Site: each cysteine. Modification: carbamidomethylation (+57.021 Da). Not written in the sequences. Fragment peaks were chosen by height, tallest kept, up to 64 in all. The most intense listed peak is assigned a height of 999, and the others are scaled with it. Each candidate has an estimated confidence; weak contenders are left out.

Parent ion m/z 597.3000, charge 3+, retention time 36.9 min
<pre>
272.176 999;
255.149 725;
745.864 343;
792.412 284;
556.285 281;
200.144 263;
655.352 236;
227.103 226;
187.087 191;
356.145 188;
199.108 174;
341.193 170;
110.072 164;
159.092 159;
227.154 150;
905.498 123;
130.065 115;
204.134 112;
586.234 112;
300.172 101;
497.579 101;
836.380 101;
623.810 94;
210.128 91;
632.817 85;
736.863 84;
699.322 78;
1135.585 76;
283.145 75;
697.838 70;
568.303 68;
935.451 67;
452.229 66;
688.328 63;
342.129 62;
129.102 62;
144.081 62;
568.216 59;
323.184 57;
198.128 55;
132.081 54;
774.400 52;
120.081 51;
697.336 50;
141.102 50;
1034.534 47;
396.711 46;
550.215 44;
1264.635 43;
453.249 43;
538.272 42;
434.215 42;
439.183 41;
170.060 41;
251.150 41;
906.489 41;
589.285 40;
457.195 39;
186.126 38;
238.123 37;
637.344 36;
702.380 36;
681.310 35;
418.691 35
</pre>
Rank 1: WIPEETEIHVSQHGK (confidence 0.99)
Formula: C80H120N22O25; Cleavages seen: 11 of 14; Protein match: Uncharacterized protein C9orf43 (C9orf43, Q8TAL5); Organism: Homo sapiens
What each peak is: y2 204.134 | y3 341.193 | y5 556.285 | y6 655.352 | y7 792.412 | y7^2 396.711 | y8 905.498 | y8^2 453.249 | y9 1034.534 | y10 1135.585 | y10^2 568.303 | y11 1264.635 | y11^2 632.817 | y12^2 697.336 | y13^2 745.864 | y13^3 497.579 | b2 300.172 | y1-H2O 129.102 | y2-H2O 186.126 | y3-H2O 323.184 | y4-NH3 452.229 | y5-H2O 538.272 | y6-H2O 637.344 | y7-H2O 774.400 | y11-H2O^2 623.810 | y12-H2O^2 688.328 | y13-H2O^2 736.863 | a2 272.176 | PE-CO internal 199.108 | PE internal 227.103 | IH internal 251.150 | PEE internal 356.145 | PEET internal 457.195 | PEETE internal 586.234 | PEETEI internal 699.322 | immonium H 110.072 | immonium W 159.092 | y12^2 M+1 697.838

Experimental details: The sample was sourced from Homo sapiens. MS2 fragmentation method: HCD.